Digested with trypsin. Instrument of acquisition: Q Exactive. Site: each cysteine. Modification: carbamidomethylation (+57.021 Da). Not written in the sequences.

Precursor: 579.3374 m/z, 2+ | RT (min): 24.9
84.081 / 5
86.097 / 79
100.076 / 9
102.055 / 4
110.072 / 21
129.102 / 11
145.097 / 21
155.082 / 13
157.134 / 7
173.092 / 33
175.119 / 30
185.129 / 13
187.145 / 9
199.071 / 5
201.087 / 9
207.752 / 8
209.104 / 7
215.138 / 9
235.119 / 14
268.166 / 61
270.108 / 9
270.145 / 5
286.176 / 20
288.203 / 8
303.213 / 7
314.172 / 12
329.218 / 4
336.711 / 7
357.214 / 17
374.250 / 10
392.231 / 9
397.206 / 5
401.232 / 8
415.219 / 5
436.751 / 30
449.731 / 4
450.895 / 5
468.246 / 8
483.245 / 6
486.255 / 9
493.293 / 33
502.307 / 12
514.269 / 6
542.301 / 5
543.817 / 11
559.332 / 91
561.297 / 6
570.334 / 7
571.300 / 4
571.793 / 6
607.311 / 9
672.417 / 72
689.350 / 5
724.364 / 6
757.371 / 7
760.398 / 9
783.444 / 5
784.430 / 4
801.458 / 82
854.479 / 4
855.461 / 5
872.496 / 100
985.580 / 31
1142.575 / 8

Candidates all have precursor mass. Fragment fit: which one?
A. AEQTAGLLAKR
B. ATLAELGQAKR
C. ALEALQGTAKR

The answer is B, ATLAELGQAKR. b and y ions with a match: 8 for A, 19 for B and 8 for C.

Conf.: almost certain, 99%
Fragment ions: 84.081 (Imm-K-NH3), 86.097 (Imm-L/I), 102.055 (Imm-E), 145.097 (a2), 155.082 (b2-H2O), 157.134 (internal LA-CO), 173.092 (b2), 175.119 (y1), 185.129 (internal LA), 187.145 (internal TL-CO), 201.087 (internal AE), 215.138 (internal TL), 268.166 (b3-H2O), 286.176 (b3), 303.213 (y2), 314.172 (internal LAE), 329.218 (a4), 336.711 (y6++), 357.214 (b4), 374.250 (y3), 392.231 (y7-H2O++), 401.232 (y7++), 415.219 (internal TLAE), 436.751 (y8++), 468.246 (b5-H2O), 486.255 (b5), 493.293 (y9++), 502.307 (y4), 542.301 (y5-NH3), 543.817 (y10++), 559.332 (y5), 570.334 (precursor-H2O++), 672.417 (y6), 783.444 (y7-H2O), 801.458 (y7), 854.479 (y8-H2O), 855.461 (b9), 872.496 (y8), 985.580 (y9)